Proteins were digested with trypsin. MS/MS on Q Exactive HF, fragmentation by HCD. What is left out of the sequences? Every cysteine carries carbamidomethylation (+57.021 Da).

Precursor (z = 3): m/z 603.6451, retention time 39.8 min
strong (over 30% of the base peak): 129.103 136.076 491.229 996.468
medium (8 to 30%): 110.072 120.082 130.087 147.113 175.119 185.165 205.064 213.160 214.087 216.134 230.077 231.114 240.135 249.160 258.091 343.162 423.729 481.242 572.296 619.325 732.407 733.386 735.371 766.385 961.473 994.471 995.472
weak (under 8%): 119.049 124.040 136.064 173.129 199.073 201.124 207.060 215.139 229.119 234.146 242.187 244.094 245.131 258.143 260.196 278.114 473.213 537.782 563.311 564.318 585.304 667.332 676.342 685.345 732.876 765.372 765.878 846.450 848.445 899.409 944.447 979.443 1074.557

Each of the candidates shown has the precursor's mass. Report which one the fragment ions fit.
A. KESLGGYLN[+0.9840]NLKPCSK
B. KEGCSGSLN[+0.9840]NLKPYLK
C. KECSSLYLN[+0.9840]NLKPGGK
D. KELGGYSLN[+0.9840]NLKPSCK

A, which is KESLGGYLN[+0.9840]NLKPCSK.

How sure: 0.98
Annotated peaks: 129.10 y1-H2O+ | 130.09 y1-NH3+ | 136.08 Imm-Y | 147.11 y1+ | 173.13 SL-CO internal | 201.12 SL internal | 216.13 y2-H2O+ | 229.12 LN[+0.9840] internal | 230.08 N[+0.9840]N internal | 234.15 y2+ | 240.14 b2-H2O+ | 242.19 LK internal | 258.09 PC internal | 258.14 b2+ | 278.11 GGY internal | 343.16 LN[+0.9840]N internal | 423.73 y7++ | 473.21 y4-H2O+ | 481.24 y8++ | 491.23 y4+ | 537.78 y9++ | 572.30 b6+ | 619.33 y5+ | 667.33 y12-H2O++ | 676.34 y12++ | 732.41 y6+ | 732.88 y13++ | 735.37 b7+ | 846.45 y7+ | 848.45 b8+ | 944.45 y8-NH3+ | 961.47 y8+ | 1074.56 y9+